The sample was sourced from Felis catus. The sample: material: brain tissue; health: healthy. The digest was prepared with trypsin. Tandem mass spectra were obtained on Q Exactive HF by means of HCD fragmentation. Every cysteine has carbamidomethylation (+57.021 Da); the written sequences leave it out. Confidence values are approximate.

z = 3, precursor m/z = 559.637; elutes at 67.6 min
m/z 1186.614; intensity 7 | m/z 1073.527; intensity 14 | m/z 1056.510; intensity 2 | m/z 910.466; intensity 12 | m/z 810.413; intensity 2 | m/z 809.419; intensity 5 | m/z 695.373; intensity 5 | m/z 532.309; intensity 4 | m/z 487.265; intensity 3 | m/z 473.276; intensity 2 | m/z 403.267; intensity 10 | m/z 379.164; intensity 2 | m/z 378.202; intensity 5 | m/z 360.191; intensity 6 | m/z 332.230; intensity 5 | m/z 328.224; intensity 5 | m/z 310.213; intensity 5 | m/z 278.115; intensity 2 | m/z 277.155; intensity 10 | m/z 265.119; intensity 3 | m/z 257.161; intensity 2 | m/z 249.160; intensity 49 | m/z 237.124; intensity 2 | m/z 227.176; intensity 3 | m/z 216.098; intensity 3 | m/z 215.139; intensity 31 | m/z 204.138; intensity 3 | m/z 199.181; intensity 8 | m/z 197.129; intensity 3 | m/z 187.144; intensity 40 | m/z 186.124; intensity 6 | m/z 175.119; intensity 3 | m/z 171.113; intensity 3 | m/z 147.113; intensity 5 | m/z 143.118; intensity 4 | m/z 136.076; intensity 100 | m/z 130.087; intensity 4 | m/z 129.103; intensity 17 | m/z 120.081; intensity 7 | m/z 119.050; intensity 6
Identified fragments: Imm-Y (136.076), a2 (249.160), internal IT-CO (187.144), internal IT (215.139), y1-H2O (129.103), y9 (1073.527), y8 (910.466), b2 (277.155), y4 (403.267), internal LI-CO (199.181), y10 (1186.614), internal GK (186.124), b3-H2O (360.191), y7 (809.419), y6 (695.373), y1 (147.113), y3 (332.230), internal ITL (328.224), b3 (378.202), internal ITL-H2O (310.213), y5 (532.309), y1-NH3 (130.087), internal LI (227.176), internal IT-H2O (197.129), internal YT (265.119), internal TN (216.098), y9-NH3 (1056.510), b4-H2O (473.276), internal NY (278.115), internal YT-CO (237.124), internal AGK (257.161), internal YTN (379.164)
Candidates:
* YITLIYTNYEAGKK - 99%
PTMs: none
Calculated monoisotopic mass: 1675.8821 Da
Source protein: glutathione transferase (GSTP1, A0ABI7Z468)
Observed mass: 1675.889 Da
Order not shown by the fragments: Y1-I2, G12-K13